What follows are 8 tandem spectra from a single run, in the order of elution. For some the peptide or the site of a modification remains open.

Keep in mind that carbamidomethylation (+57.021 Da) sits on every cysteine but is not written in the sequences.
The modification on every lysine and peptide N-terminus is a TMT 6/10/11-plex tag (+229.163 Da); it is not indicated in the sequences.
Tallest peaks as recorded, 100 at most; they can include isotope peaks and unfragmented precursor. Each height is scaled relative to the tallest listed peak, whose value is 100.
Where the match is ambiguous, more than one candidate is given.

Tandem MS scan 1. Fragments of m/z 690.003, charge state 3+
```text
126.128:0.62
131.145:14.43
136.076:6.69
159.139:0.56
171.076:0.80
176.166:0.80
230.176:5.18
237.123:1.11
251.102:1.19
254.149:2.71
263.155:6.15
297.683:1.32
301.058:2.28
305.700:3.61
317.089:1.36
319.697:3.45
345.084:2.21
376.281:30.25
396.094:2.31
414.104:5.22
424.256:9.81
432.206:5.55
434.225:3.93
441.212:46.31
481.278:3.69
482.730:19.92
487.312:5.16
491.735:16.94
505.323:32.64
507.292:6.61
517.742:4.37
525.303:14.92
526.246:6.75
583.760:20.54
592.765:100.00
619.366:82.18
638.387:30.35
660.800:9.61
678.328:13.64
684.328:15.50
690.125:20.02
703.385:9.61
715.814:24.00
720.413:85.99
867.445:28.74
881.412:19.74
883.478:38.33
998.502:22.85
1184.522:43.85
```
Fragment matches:
  376.281 y1 +K
  505.323 y2 +E
  619.366 y3 +N
  720.413 y4 +T
  883.478 y5 +Y
  998.502 y6 +D
  424.256 b2 +GH
  525.303 b3 +T
  263.155 b3 2+
  638.387 b4 +L
  319.697 b4 2+
  881.412 b5 +Y(ph)
  441.212 b5 2+
  491.735 b6 2+ +T
  1184.522 b8 +SD
  592.765 b8 2+
  487.312 y2-H2O
  703.385 y4-NH3
  507.292 b3-H2O
  254.149 b3-H2O 2+
  432.206 b5-H2O 2+
  482.730 b6-H2O 2+
  526.246 b7-H2O 2+
  583.760 b8-H2O 2+
  715.814 b10-H2O 2+
  136.076 imm Y
  126.128 reporter
  131.145 reporter
Rank 1: GHTLY(ph)TSDYTNEK selected as M+1 [0.99]
Formula: C82[13C]8H138N19[15N]2O32P
Monoisotopic mass: 2065.9763 Da
Protein: Rho GTPase-activating protein 12 (ARHGAP12, Q8IWW6)

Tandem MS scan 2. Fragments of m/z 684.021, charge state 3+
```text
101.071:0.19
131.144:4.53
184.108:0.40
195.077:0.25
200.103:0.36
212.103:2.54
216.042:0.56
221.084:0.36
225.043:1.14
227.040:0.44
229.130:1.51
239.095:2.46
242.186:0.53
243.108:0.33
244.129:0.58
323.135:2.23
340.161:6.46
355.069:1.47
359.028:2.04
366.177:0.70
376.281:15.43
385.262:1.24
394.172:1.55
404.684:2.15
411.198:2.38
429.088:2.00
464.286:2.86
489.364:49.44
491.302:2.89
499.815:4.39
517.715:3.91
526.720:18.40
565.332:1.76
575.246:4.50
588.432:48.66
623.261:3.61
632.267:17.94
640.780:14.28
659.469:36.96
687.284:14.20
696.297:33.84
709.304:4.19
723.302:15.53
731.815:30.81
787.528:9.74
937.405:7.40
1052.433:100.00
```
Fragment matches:
  376.281 y1 +K
  489.364 y2 +L
  588.432 y3 +V
  659.469 y4 +A
  787.528 y5 +Q
  499.815 y7 2+ +PN
  464.286 b2 +PH
  565.332 b3 +T
  404.684 b4 2+ +Y(ph)
  937.405 b5 +E
  1052.433 b6 +D
  526.720 b6 2+
  575.246 b7 2+ +P
  632.267 b8 2+ +N
  696.297 b9 2+ +Q
  731.815 b10 2+ +A
  491.302 y7-NH3 2+
  517.715 b6-H2O 2+
  623.261 b8-H2O 2+
  723.302 b10-NH3 2+
  184.108 internal PN-CO
  200.103 internal QA
  212.103 internal PN
  243.108 internal NQ
  340.161 internal PNQ
  411.198 internal PNQA
  101.071 imm Q
  216.042 imm Y(ph)
  131.144 reporter
Rank 1: PHTY(ph)EDPNQAVLK [0.99]
Formula: C83[13C]8H143N20[15N]2O29P
Monoisotopic mass: 2049.0338 Da
Protein: Ephrin type-A receptor 2 (EPHA2, P29317)

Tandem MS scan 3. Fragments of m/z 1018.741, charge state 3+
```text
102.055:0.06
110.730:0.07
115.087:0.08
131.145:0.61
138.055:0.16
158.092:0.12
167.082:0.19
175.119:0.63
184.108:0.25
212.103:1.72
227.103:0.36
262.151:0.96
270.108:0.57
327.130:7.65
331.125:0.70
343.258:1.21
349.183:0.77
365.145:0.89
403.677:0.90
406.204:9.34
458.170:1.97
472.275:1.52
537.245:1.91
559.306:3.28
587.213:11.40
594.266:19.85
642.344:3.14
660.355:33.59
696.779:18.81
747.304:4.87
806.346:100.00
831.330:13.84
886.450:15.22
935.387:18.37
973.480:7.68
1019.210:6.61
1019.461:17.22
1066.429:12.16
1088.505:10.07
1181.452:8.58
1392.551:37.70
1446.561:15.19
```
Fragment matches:
  175.119 y1 +R
  262.151 y2 +S
  349.183 y3 +S
  406.204 y4 +G
  537.245 y5 +M
  594.266 y6 +G
  806.346 y8 +PD
  403.677 y8 2+
  935.387 y9 +E
  1066.429 y10 +M
  1181.452 y11 +D
  1392.551 y13 +PN
  696.779 y13 2+
  747.304 y14 2+ +T
  472.275 b2 +QN
  559.306 b3 +S
  660.355 b4 +T
  886.450 b6 +PE
  973.480 b7 +S
  1088.505 b8 +D
  1446.561 b10 +Y(ph)D
  158.092 y1-NH3
  642.344 b4-H2O
  184.108 internal PN-CO
  212.103 internal PN
  227.103 internal PE
  270.108 internal PDG
  327.130 internal PND
  331.125 internal DNT
  458.170 internal PNDM
  587.213 internal PNDME
  102.055 imm E
  131.145 reporter
Rank 1: QNSTPESDY(ph)DNTPNDMEPDGMGSSR selected as M+1 [0.90]; QNSTPESDYDNT(ph)PNDMEPDGMGSSR selected as M+1 [0.05]
The fragments leave the site open.
Formula: C115[13C]4H183N33[15N]O54PS2
Monoisotopic mass: 3052.1902 Da
Protein: ARF GTPase-activating protein GIT2 (GIT2, Q14161)

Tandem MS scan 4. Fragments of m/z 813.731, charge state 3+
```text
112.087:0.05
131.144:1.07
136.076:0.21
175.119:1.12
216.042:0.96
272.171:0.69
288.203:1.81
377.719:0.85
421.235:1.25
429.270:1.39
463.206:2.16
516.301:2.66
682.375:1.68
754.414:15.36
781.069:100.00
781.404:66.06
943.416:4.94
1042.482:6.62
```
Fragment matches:
  175.119 y1 +R
  288.203 y2 +L
  429.270 b2 +AQ
  516.301 b3 +S
  943.416 b6 +PSY(ph)
  1042.482 b7 +V
  377.719 y7-H2O 2+
  421.235 y8-H3PO4 2+
  682.375 b5-H2O
  112.087 imm R-NH3
  136.076 imm Y
  216.042 imm Y(ph)
  131.144 reporter
Rank 1: AQSPSY(ph)VISTGVS(ph)PSRGSLR selected as M+1 [0.50]; AQSPSY(ph)VISTGVSPS(ph)RGSLR selected as M+1 [0.10]; AQSPSY(ph)VISTGVSPSRGS(ph)LR selected as M+1 [0.10]; AQSPS(ph)YVISTGVS(ph)PSRGSLR selected as M+1 [0.05]
The fragments leave the site open.

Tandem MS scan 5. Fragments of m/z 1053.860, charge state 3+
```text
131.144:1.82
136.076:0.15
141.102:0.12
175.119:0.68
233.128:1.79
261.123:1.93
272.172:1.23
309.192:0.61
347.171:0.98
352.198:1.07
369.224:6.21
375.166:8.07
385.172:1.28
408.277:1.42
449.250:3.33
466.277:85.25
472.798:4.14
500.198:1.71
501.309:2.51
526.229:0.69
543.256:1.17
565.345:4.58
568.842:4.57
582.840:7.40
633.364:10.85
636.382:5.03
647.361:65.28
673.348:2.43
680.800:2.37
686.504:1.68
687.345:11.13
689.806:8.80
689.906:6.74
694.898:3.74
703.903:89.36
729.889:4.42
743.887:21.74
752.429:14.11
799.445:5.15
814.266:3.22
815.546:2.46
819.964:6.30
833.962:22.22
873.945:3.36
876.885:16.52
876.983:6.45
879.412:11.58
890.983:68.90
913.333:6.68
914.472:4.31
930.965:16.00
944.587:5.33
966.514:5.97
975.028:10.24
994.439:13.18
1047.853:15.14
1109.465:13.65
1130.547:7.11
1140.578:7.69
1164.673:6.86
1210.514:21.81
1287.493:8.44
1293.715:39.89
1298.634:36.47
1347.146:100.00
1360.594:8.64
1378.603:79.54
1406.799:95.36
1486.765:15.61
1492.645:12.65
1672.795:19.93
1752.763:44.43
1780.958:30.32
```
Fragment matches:
  175.119 y1 +R
  272.172 y2 +P
  369.224 y3 +P
  466.277 y4 +P
  565.345 y5 +V
  636.382 y6 +A
  879.412 y7 +Y(ph)
  994.439 y8 +D
  1109.465 y9 +D
  1210.514 y10 +T
  1378.603 y12 +PA
  689.806 y12 2+
  1492.645 y13 +N
  1752.763 y15 +PY
  876.885 y15 2+
  686.504 b2 +VK
  815.546 b3 +E
  408.277 b3 2+
  944.587 b4 +E
  472.798 b4 2+
  501.309 b5 2+ +G
  1164.673 b6 +Y
  582.840 b6 2+
  1293.715 b7 +E
  647.361 b7 2+
  1406.799 b8 +L
  703.903 b8 2+
  752.429 b9 2+ +P
  833.962 b10 2+ +Y
  1780.958 b11 +N
  890.983 b11 2+
  975.028 b13 2+ +PA
  1140.578 b16 2+ +TDD
  1347.146 b19 2+ +Y(ph)AV
  352.198 y3-NH3
  449.250 y4-NH3
  1360.594 y12-H2O
  680.800 y12-H2O 2+
  694.898 b8-H2O 2+
  966.514 b13-NH3 2+
  1047.853 precursor-NH3 3+
  233.128 internal PY-CO
  261.123 internal PY
  375.166 internal PYN
  385.172 internal PATD
  500.198 internal PATDD
  543.256 internal PYNPA
  136.076 imm Y
  131.144 reporter
Rank 1: VKEEGYELPYNPATDDY(ph)AVPPPR selected as M+1 [0.99]
Formula: C135[13C]8H215N30[15N]2O46P
Monoisotopic mass: 3157.5415 Da
Protein: Docking protein 1 (DOK1, Q99704)

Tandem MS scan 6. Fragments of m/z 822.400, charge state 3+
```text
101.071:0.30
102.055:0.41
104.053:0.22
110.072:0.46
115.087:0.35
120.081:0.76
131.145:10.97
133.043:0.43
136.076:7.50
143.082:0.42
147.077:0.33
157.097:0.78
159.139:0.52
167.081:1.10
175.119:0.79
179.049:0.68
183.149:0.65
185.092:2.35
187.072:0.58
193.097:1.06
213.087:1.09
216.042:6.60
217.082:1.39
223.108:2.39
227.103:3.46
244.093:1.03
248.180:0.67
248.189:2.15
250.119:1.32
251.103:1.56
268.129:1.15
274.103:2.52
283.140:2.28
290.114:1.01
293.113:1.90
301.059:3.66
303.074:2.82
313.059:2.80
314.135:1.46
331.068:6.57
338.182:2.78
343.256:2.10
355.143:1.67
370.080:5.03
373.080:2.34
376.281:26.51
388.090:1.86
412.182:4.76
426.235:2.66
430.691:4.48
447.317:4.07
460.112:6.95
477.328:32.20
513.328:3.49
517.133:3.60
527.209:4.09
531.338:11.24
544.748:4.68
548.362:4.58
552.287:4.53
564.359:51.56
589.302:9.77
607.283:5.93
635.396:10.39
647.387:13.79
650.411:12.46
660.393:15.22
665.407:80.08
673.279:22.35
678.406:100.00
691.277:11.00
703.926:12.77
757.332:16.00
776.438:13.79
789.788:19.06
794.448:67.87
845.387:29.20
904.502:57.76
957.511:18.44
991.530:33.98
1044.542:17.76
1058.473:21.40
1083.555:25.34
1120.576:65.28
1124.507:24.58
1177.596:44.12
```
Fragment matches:
  376.281 y1 +K
  477.328 y2 +T
  564.359 y3 +S
  665.407 y4 +T
  794.448 y5 +E
  957.511 y6 +Y
  1044.542 y7 +S
  343.256 b1 +I
  531.338 b3 +TS
  678.406 b4 +F
  904.502 b6 +PE
  991.530 b7 +S
  1120.576 b8 +E
  1177.596 b9 +G
  647.387 y4-H2O
  776.438 y5-H2O
  513.328 b3-H2O
  660.393 b4-H2O
  650.411 a4
  187.072 internal EG
  217.082 internal ES
  223.108 internal SY-CO
  227.103 internal PE
  251.103 internal SY
  274.103 internal SEG
  293.113 internal YE
  301.059 internal GY(ph)
  303.074 internal Y(ph)S-CO
  313.059 internal Y(ph)S-H2O
  314.135 internal PES
  331.068 internal Y(ph)S
  370.080 internal GY(ph)S-H2O
  388.090 internal GY(ph)S
  517.133 internal SEGY(ph)
  102.055 imm E
  120.081 imm F
  136.076 imm Y
  216.042 imm Y(ph)
  131.145 reporter
Rank 1: ITSFPESEGY(ph)SYETSTK selected as M+1 [0.85]
Formula: C101[13C]8H165N20[15N]2O40P
Monoisotopic mass: 2463.1500 Da
Protein: Microtubule-associated protein 1B (MAP1B, P46821)

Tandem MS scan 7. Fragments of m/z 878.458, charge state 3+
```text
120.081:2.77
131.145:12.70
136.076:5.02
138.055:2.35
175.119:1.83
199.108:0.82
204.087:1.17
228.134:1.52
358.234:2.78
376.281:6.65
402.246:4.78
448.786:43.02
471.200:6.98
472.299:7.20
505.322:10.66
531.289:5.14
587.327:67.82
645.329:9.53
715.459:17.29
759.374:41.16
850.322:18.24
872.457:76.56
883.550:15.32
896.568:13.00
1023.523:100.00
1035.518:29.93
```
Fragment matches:
  376.281 y1 +K
  896.568 y5
  448.786 y5 2+
  1023.523 y14 2+
  472.299 b2 +IE
  587.327 b3 +D
  872.457 precursor-NH3 3+
  228.134 internal IN
  136.076 imm Y
  131.145 reporter
Rank 1: IEDPVY(ph)GIYYVDHINRK selected as M+1 [0.40]; IEDPVYGIY(ph)YVDHINRK selected as M+1 [0.20]; IEDPVYGIYY(ph)VDHINRK selected as M+1 [0.15]
The fragments leave the site open.

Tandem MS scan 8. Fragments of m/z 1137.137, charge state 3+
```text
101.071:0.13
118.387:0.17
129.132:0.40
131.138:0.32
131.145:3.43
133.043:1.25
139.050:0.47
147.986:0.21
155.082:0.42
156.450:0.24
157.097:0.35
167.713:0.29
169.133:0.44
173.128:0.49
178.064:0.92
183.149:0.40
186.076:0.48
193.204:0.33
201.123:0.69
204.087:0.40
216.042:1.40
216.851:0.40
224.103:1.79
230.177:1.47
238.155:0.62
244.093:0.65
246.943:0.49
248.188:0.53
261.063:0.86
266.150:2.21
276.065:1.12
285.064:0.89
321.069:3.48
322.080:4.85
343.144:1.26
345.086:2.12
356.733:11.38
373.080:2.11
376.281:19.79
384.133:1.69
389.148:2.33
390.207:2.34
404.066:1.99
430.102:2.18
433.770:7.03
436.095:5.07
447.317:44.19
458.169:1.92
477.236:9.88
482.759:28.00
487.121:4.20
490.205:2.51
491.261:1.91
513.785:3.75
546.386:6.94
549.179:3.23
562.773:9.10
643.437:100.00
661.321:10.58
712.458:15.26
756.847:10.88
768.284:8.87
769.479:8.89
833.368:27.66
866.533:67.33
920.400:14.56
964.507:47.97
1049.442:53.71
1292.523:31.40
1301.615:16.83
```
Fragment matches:
  376.281 y1 +K
  447.317 y2 +A
  546.386 y3 +V
  643.437 y4 +P
  964.507 y7 +PGS(ph)
  482.759 y7 2+
  562.773 y8 2+ +C
  756.847 y11 2+ +LDC
  390.207 b1 +C
  477.236 b2 +S
  661.321 b4 +PS
  833.368 b6 +GD
  920.400 b7 +S
  1049.442 b8 +E
  1292.523 b11 +GGE
  712.458 y5-H3PO4
  356.733 y5-H3PO4 2+
  769.479 y6-H3PO4
  866.533 y7-H3PO4
  433.770 y7-H3PO4 2+
  513.785 y8-H3PO4 2+
  1301.615 y10-H3PO4
  155.082 internal PG
  173.128 internal SI-CO
  201.123 internal SI
  244.093 internal EGG
  276.065 internal DC
  321.069 internal CC
  322.080 internal PGS(ph)
  345.086 internal EY(ph)-CO
  373.080 internal EY(ph)
  389.148 internal LDC
  404.066 internal Y(ph)C
  430.102 internal GEY(ph)
  436.095 internal DCC
  487.121 internal GGEY(ph)
  549.179 internal LDCC
  133.043 imm C(cam)
  216.042 imm Y(ph)
  129.132 reporter
  131.138 reporter
  131.145 reporter
Rank 1: CSPSGDSEGGEY(ph)CSILDCCPGS(ph)PVAK selected as M+2 [0.95]; CSPSGDSEGGEYCS(ph)ILDCCPGS(ph)PVAK selected as M+2 [0.05]
The fragments leave the site open.
Formula: C127[13C]8H215N33[15N]2O55P2S4
Monoisotopic mass: 3406.3670 Da
Protein: Inactive tyrosine-protein kinase PRAG1 (PRAG1, Q86YV5)

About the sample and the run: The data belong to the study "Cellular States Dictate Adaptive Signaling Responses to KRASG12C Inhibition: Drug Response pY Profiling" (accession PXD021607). Sample organism: Homo sapiens. Cells lysed in denaturing buffer, reduced/alkylated, trypsin digested, desalted; anti-phosphotyrosine (pY-1000) immunoprecipitation, TMT labelling, IMAC enrichment; nanoLC-MS/MS on Q Exactive HF-X with TMT quantification. The sample: material: KRAS G12C lung cancer cell lines; genotype: KRAS G12C; extract: phosphotyrosine peptide enrichment (anti-pY-1000 and IMAC). Proteolysis: trypsin.